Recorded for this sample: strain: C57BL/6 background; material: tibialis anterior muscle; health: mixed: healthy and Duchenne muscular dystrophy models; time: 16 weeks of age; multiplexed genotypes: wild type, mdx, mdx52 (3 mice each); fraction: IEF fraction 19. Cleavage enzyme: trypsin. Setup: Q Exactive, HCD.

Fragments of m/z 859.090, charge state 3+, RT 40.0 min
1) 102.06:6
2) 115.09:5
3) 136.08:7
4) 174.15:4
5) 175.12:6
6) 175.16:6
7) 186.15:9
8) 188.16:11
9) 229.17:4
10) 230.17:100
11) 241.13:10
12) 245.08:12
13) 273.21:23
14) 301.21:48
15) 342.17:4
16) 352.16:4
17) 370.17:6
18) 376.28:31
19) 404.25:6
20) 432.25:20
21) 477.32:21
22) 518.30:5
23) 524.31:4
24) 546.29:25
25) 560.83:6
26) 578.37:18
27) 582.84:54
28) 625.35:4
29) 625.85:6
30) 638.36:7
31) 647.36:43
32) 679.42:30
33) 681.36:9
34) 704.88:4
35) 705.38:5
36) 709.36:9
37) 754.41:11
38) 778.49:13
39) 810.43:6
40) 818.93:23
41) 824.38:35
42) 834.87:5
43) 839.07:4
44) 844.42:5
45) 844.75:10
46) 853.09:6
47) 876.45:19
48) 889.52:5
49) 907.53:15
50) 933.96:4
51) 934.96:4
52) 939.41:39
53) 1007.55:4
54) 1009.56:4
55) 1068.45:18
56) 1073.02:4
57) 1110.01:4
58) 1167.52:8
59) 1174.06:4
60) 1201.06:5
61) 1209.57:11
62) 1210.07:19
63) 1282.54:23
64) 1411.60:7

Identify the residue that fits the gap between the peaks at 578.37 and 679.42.
Between the peaks lies a gap of 101.05, matching threonine (T), for which the residue mass is 101.05.

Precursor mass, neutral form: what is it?
From (m/z − 1.00728) × 3 we get 2574.248 Da.

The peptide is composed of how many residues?
It contains 18 residues.

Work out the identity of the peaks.
376.28 → y(1) +K(tmt)
477.32 → y(2) +T
578.37 → y(3) +T
679.42 → y(4) +T
778.49 → y(5) +V
907.53 → y(6) +E
582.84 → y(8)^2+ +TR
647.36 → y(9)^2+ +E
704.88 → y(10)^2+ +D
754.41 → y(11)^2+ +V
818.93 → y(12)^2+ +E
876.45 → y(13)^2+ +D
933.96 → y(14)^2+ +D
301.21 → b(1) +(tmt)-A
432.25 → b(2) +M
546.29 → b(3) +N
709.36 → b(4) +Y
824.38 → b(5) +D
939.41 → b(6) +D
1068.45 → b(7) +E
1167.52 → b(8) +V
1282.54 → b(9) +D
1411.60 → b(10) +E
834.87 → b(12)^2+ +TR
889.52 → y(6)-H2O
638.36 → y(9)-H2O^2+
273.21 → a(1)
404.25 → a(2)
518.30 → a(3)
681.36 → a(4)
853.09 → precursor-H2O^3+
245.08 → internal DE
102.06 → immonium E
136.08 → immonium Y
230.17 → tag ion
705.38 → y(10)^2+ isotope

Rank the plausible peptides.
#1 (tmt)-AMNYDDEVDETREVTTTK(tmt) 0.99

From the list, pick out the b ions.
b1, b2, b3, b4, b5, b6, b7, b8, b9, b10 and b12.

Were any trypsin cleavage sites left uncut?
After R12; 1 in total.

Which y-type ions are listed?
y1, y2, y3, y4, y5, y6, y8, y9, y10, y11, y12, y13 and y14.